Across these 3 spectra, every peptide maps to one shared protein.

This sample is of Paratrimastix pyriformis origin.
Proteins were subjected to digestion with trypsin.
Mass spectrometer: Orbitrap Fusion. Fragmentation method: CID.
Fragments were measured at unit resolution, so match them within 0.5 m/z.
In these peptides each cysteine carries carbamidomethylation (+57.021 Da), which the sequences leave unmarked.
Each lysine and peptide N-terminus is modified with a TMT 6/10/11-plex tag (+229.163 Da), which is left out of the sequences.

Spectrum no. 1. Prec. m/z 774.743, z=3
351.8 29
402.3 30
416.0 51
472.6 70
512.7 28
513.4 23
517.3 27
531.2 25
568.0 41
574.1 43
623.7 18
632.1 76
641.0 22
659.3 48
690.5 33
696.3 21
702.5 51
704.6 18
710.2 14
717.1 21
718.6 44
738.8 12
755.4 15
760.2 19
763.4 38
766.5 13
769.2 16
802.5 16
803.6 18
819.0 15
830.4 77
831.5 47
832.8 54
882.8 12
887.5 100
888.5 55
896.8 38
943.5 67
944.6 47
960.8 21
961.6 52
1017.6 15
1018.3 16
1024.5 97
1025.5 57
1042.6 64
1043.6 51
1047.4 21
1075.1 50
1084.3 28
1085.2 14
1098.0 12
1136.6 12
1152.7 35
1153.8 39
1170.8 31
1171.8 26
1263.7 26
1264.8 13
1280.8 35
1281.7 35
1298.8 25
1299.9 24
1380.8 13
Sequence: WTGQQLVQQHDIQELNR
Assignment confidence: 0.99
Peak labels:
b4++	351.8
y3	402.3
y8++	512.7
b2	517.3
y4	531.2
y10++ or b9-H2O++	641.0
y5	659.3
y11++	690.5
b10++	718.6
y6-NH3	755.4
a5 or y13-NH3++	802.5
b5	830.4
b5 M+1	831.5
b12++	832.8
y7	887.5
y7 M+1	888.5
b13++	896.8
b6	943.5
b6 M+1	944.6
b14++	960.8
b15++	1017.6
y8	1024.5
y8 M+1	1025.5
b7	1042.6
b7 M+1	1043.6
y9	1152.7
y10	1280.8
y10 M+1	1281.7
b9	1298.8
b9 M+1	1299.9

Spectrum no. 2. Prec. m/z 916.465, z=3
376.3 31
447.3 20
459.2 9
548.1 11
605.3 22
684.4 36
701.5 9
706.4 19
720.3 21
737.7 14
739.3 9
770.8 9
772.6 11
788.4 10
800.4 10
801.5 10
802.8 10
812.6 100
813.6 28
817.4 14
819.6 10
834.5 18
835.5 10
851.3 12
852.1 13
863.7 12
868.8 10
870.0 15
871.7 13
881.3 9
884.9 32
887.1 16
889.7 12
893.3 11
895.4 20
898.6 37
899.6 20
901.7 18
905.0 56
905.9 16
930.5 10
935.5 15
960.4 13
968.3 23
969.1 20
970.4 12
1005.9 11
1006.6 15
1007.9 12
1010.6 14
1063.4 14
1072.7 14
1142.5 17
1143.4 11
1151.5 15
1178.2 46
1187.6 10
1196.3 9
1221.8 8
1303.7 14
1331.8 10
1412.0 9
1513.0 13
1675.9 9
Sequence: LGANVQPTTNDATNDATNDGTAK
Assignment confidence: 0.99
Peak labels:
y1	376.3
y2	447.3
y4	605.3
b5	684.4
b12++	706.4
y5	720.3
b6	812.6
b6 M+1	813.6
y6-NH3	817.4
y6	834.5
y6 M+1	835.5
b15++	871.7
y7	935.5
y8	1006.6
b8	1010.6
b21++	1151.5
b13	1513.0

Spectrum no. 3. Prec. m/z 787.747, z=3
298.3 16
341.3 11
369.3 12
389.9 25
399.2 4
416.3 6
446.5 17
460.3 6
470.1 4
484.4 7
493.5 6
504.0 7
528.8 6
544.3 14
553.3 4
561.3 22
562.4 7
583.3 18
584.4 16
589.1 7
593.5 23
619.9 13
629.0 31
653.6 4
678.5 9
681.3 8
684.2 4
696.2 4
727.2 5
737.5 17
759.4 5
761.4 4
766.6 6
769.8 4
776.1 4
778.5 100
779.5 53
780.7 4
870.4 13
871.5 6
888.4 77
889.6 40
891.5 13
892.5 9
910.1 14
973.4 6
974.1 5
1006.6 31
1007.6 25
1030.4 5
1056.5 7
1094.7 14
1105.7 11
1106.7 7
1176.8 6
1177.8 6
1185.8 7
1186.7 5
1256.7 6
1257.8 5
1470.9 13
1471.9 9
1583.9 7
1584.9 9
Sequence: TETPETPAEAVDIPHQLQR
Assignment confidence: 0.99
Peak labels:
y5++	341.3
y9+++	369.3
y6++	389.9
y3-NH3	399.2
y3	416.3
y7++	446.5
b2	460.3
y8++	504.0
y9++	553.3
b3	561.3
b3 M+1	562.4
y10++	589.1
b9++	593.5
b10-H2O++	619.9
b10++	629.0
y11++	653.6
b11++	678.5
y5	681.3
y13++	737.5
a5	759.4
y6-NH3	761.4
y6	778.5
y6 M+1	779.5
b6-H2O	870.4
b6-H2O M+1	871.5
b6	888.4
b6 M+1	889.6
y7	891.5
y7 M+1	892.5
b16++	973.4
y8	1006.6
y8 M+1	1007.6
b8	1056.5
y9	1105.7
y9 M+1	1106.7
y10	1176.8
y10 M+1	1177.8
b10	1256.7
b10 M+1	1257.8
b13	1583.9

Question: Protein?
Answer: Ubiquitin carboxyl-terminal hydrolase 47 (PAPYR_2360, A0ABQ8UT95).